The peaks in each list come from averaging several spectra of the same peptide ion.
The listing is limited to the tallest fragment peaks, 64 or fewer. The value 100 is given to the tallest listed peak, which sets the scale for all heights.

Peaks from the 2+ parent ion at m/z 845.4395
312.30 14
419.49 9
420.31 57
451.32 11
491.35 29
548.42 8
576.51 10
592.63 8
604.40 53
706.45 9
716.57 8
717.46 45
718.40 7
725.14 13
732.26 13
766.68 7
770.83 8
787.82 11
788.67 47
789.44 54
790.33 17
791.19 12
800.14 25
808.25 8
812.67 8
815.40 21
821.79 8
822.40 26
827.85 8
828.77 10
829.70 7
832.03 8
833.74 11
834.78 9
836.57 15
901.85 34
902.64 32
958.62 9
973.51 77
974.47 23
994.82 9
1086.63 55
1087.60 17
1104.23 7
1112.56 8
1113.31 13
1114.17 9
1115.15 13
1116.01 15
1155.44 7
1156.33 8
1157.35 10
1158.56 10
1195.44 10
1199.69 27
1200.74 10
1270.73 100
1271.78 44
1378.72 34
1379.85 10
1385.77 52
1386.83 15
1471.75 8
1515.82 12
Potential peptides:
#1 [iTRAQ8plex]-DALIALGC[Carbamidomethyl]MEHR 99%
Calculated monoisotopic mass: 1688.8645 Da | Order taken from the database: C8-E10
What each peak is: 312.30 -> y2 +HR, 732.26 -> y5 +C[Carbamidomethyl]ME, 789.44 -> y6 +G, 973.51 -> y8 +AL, 1086.63 -> y9 +I, 1199.69 -> y10 +L, 1270.73 -> y11 +A, 420.31 -> b1 +[iTRAQ8plex]-D, 491.35 -> b2 +A, 604.40 -> b3 +L, 717.46 -> b4 +I, 788.67 -> b5 +A, 958.62 -> b7 +LG, 1378.72 -> b10 +C[Carbamidomethyl]ME, 1515.82 -> b11 +H, 576.51 -> a3, 836.57 -> p-H2O++, 718.40 -> b4 13C, 790.33 -> y6 13C, 974.47 -> y8 13C, 1087.60 -> y9 13C, 1200.74 -> y10 13C, 1271.78 -> y11 13C, 1379.85 -> b10 13C

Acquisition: Material from Arabidopsis thaliana was analysed. Fragmentation type: CID. Fragments were measured at unit resolution, so match them within 0.5 m/z.